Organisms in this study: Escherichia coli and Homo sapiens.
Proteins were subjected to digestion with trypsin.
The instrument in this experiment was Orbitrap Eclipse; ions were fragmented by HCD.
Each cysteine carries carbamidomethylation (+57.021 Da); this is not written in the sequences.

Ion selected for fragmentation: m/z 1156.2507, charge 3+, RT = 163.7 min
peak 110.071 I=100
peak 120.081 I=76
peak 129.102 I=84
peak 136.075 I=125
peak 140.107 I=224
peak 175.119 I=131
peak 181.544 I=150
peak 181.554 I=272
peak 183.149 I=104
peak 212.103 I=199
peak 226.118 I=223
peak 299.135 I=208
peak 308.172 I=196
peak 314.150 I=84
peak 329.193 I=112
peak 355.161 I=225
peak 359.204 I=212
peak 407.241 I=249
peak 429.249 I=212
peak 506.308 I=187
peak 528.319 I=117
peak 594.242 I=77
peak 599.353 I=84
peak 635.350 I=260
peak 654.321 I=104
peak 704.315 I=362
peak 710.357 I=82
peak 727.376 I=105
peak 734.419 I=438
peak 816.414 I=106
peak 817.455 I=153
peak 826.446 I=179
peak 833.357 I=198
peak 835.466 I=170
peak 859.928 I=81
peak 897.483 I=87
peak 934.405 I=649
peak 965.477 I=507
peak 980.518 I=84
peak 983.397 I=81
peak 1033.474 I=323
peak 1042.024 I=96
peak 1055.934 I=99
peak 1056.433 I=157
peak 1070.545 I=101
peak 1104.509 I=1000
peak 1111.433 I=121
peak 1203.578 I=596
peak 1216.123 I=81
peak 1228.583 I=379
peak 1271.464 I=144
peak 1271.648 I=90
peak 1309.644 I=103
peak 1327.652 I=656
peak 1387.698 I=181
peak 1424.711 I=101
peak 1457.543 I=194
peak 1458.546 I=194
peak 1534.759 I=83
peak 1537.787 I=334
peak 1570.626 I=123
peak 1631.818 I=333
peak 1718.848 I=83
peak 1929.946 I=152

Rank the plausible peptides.
1. GLHVVEVTYDDVPIPNSPFK[Propionyl]VAVTEGCQPSR [90%]

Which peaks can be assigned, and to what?
m/z 175.12: y1
m/z 359.20: y3
m/z 704.32: y6
m/z 833.36: y7
m/z 934.41: y8
m/z 1033.47: y9
m/z 1104.51: y10
m/z 1203.58: y11
m/z 1387.70: y12
m/z 1534.76: y13
m/z 1631.82: y14
m/z 816.41: y14²⁺
m/z 1718.85: y15
m/z 859.93: y15²⁺
m/z 1929.95: y17
m/z 965.48: y17²⁺
m/z 1070.55: y19²⁺
m/z 308.17: b3
m/z 407.24: b4
m/z 506.31: b5
m/z 635.35: b6
m/z 734.42: b7
m/z 835.47: b8
m/z 1228.58: b11
m/z 1327.65: b12
m/z 1424.71: b13
m/z 1537.79: b14
m/z 817.46: b8-H2O
m/z 980.52: b9-H2O
m/z 1309.64: b12-H2O
m/z 212.10: int PN
m/z 226.12: int QP
m/z 299.14: int PNS
m/z 429.25: int PFK[Propionyl]
m/z 528.32: int PFK[Propionyl]V
m/z 599.35: int PFK[Propionyl]VA
m/z 727.38: int PNSPFK[Propionyl]
m/z 110.07: H immonium
m/z 120.08: F immonium
m/z 136.08: Y immonium

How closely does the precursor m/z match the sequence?
Referenced to the computed m/z of 1156.2486, the error is +1.8 ppm.